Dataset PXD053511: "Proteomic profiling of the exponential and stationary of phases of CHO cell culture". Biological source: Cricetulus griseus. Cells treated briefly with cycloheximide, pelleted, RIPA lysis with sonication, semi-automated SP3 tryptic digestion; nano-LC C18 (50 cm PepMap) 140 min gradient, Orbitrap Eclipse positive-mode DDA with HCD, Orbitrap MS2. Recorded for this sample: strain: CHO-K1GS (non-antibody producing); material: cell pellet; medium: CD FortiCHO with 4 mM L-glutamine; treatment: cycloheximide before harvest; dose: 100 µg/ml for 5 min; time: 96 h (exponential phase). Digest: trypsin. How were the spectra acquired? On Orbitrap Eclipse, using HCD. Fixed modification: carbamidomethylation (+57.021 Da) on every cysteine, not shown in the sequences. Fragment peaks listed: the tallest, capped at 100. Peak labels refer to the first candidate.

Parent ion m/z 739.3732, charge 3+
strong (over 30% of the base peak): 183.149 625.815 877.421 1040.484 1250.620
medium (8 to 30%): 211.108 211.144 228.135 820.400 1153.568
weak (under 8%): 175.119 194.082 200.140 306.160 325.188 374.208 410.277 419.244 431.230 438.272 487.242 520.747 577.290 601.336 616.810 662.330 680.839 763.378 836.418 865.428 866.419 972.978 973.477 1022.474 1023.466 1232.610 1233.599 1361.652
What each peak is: y8 at 836.418; y9 at 973.477; y9^2 at 487.242; y18^2 at 972.978; y2-H2O at 200.140
Leading candidate: TGISEGHTVYVVHDGFEGLAK
Certainty: about even, 60%
Precursor neutral mass: 2215.098 Da
Probably mixed in: VQPIYGGTNEIMR/2 at m/z 739.38, with y1 at 175.119; b2 at 228.135; y2 at 306.160; b3 at 325.188; y3 at 419.244; b4 at 438.272; b5 at 601.336; y5 at 662.330; y6 at 763.378; y7 at 820.400; y8 at 877.421; y9 at 1040.484; y10 at 1153.568; y11 at 1250.620